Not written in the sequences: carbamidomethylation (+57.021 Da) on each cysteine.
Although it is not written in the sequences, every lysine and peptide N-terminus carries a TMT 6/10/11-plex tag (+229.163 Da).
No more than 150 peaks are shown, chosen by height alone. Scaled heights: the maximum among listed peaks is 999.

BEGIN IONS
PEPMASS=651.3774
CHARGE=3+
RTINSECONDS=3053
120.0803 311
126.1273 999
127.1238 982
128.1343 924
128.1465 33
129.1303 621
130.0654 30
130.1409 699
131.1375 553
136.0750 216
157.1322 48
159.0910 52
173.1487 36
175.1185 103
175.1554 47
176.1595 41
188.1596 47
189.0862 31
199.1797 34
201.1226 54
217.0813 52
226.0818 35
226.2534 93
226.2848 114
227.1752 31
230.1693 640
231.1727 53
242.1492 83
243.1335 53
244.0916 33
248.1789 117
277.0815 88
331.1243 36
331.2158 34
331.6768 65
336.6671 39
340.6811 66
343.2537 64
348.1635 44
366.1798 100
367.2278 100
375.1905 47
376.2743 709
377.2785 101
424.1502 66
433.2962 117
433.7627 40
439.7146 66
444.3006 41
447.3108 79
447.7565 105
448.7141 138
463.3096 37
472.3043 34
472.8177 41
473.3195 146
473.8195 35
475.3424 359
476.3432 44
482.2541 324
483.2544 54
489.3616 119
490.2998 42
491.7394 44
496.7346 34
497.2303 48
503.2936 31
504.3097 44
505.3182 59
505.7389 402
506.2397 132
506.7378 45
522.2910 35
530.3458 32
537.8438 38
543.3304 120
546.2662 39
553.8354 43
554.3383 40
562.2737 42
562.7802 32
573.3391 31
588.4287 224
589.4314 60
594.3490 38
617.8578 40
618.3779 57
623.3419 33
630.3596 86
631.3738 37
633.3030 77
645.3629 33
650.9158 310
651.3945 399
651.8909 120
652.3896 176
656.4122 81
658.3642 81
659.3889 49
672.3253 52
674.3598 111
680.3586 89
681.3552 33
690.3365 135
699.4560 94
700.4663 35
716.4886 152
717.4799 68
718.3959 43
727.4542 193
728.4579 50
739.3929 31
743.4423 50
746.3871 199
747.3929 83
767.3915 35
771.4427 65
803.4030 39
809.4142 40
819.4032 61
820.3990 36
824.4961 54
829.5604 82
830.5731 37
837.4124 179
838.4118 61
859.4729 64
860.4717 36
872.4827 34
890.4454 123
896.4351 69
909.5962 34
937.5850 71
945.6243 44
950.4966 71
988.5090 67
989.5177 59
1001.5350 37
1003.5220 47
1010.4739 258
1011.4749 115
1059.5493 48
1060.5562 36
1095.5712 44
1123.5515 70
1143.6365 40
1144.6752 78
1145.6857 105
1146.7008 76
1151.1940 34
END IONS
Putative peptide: HDPTSENILQLVK
Match confidence: 99%
PTMs: only the fixed ones
Formula: C81[13C]8H148N20[15N]2O26
Precursor error: -2.1 ppm
Intensity explained: 55%
Bond coverage: 11 of 12
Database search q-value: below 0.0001
Peak annotations: 376.2743 y1 | 475.3424 y2 | 588.4287 y3 | 716.4886 y4 | 829.5604 y5 | 367.2278 b1 | 482.2541 b2 | 680.3586 b4 | 340.6811 b4^2 | 767.3915 b5 | 896.4351 b6 | 448.7141 b6^2 | 1010.4739 b7 | 505.7389 b7^2 | 1123.5515 b8 | 562.2737 b8^2 | 739.3929 b11^2 | 699.4560 y4-NH3 | 463.3096 y6-NH3^2 | 331.6768 b4-H2O^2 | 375.1905 b5-H2O^2 | 439.7146 b6-H2O^2 | 496.7346 b7-H2O^2 | 497.2303 b7-NH3^2 | 645.3629 prec-H2O^3 | 331.1243 SEN internal | 230.1693 tag ion | 126.1273 tag reporter | 127.1238 tag reporter | 128.1343 tag reporter | 129.1303 tag reporter | 130.1409 tag reporter | 131.1375 tag reporter | 231.1727 tag ion+i | 377.2785 y1+i | 476.3432 y2+i | 483.2544 b2+i | 506.2397 b7^2+i | 506.7378 b7^2+2i | 562.7802 b8^2+i | 589.4314 y3+i | 1011.4749 b7+i

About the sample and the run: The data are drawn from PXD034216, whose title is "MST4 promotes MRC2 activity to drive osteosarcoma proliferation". Taxonomy: Homo sapiens. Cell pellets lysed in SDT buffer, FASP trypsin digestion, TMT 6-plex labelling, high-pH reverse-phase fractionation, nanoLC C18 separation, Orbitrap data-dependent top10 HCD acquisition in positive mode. Sample conditions: strain: SaOS-2; material: osteosarcoma cells; tmt mix: MST4 overexpression and empty vector control, three replicates each. The peptides result from digestion with trypsin. The instrument was Orbitrap Fusion, and the fragmentation method was HCD.